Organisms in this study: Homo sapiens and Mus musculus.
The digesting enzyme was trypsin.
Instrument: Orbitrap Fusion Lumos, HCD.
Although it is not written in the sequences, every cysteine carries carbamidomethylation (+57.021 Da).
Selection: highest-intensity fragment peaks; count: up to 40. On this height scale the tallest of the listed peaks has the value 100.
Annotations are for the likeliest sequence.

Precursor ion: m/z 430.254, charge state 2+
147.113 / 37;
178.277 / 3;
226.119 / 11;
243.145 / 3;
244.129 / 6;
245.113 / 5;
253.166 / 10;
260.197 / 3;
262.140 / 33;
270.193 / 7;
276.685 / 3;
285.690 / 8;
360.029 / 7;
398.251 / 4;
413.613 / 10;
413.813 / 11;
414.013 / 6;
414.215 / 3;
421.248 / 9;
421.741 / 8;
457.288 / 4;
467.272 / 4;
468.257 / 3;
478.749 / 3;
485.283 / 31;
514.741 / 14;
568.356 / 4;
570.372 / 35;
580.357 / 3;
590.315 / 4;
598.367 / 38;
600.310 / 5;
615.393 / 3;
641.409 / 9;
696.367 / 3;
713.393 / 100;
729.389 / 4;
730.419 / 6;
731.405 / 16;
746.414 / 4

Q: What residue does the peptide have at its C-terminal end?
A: K, lysine.

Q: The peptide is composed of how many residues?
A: Its length is 7 residues.

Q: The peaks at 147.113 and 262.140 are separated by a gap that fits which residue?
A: The residue matching the gap of 115.027 is aspartate (D), residue mass 115.027.

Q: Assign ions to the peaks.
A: y1 147.113; y2 262.140; y5 590.315; y6 746.414; b2 270.193; b3 398.251; b4 485.283; b4++ 243.145; b5 598.367; b6 713.393; y2-H2O 244.129; y2-NH3 245.113; y6-NH3 729.389; b2-NH3 253.166; b4-H2O 467.272; b4-NH3 468.257; b5-H2O 580.357; b6-NH3 696.367; a4 457.288; a5 570.372; precursor-H2O++ 421.248; precursor-NH3++ 421.741

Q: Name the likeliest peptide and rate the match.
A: IRQSIDK
Posterior probability: 99%

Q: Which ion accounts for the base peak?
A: The peak at m/z 713.393 is the ion b6, which here means the first 6 residues (IRQSID), charge 1+.